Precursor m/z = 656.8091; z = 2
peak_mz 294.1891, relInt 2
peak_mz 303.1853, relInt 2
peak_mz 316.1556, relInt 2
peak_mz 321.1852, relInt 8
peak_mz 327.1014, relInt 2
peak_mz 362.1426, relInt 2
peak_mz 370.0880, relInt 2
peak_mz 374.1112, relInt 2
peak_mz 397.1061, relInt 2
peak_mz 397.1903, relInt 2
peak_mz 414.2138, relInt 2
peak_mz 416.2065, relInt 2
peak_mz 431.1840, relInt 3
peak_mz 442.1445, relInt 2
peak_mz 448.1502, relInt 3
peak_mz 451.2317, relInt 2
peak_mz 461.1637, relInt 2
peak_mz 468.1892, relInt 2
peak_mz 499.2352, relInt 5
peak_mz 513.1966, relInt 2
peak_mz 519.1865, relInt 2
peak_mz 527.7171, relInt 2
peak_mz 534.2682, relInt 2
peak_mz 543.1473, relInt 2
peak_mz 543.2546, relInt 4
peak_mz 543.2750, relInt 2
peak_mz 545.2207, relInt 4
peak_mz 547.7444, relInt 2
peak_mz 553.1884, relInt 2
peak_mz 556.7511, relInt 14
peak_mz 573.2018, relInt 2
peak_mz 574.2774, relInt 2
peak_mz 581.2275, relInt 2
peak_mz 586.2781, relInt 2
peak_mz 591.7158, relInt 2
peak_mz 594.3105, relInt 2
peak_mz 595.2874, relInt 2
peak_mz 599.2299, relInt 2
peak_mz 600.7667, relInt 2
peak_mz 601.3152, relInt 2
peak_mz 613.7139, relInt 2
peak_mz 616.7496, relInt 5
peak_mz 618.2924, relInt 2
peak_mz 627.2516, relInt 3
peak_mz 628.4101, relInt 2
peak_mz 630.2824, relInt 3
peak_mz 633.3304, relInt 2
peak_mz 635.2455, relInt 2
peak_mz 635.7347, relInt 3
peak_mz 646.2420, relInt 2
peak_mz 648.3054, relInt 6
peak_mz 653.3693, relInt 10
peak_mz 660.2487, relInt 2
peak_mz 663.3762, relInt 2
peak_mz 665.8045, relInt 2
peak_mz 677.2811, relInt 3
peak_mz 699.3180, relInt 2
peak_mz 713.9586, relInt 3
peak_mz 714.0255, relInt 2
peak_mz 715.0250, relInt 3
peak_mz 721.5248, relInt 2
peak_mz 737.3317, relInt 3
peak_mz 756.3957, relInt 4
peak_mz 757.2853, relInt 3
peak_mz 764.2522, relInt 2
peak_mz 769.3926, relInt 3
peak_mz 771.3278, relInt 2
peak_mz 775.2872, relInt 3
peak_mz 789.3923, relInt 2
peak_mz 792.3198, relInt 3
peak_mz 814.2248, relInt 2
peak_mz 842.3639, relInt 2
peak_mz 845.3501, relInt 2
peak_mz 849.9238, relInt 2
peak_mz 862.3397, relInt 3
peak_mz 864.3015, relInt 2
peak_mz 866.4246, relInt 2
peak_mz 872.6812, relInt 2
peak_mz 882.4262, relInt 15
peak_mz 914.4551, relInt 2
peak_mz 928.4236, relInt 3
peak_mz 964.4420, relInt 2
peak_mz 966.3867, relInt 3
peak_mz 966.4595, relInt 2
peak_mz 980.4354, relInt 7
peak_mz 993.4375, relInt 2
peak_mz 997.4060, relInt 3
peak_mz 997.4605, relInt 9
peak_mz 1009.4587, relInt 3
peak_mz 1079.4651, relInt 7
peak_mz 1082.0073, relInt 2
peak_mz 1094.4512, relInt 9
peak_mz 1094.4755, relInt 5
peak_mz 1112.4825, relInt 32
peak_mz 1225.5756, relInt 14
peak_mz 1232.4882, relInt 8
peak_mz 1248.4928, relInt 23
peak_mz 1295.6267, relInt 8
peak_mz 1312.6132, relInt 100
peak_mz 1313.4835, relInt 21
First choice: SLDDNDKGFSSK, 0.99
Modified residues: none
Mass error: +7.1 ppm
Fragment ions: 653.3693 (y6); 882.4262 (y8); 997.4605 (y9); 499.2352 (y9^2+); 1112.4825 (y10); 556.7511 (y10^2+); 1225.5756 (y11); 316.1556 (b3); 431.1840 (b4); 545.2207 (b5); 660.2487 (b6); 845.3501 (b8); 1079.4651 (b10); 980.4354 (y9-NH3); 1094.4755 (y10-H2O); 547.7444 (y10-H2O^2+); 771.3278 (b7-NH3); 1312.6132 (parent)

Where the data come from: Digest: trypsin.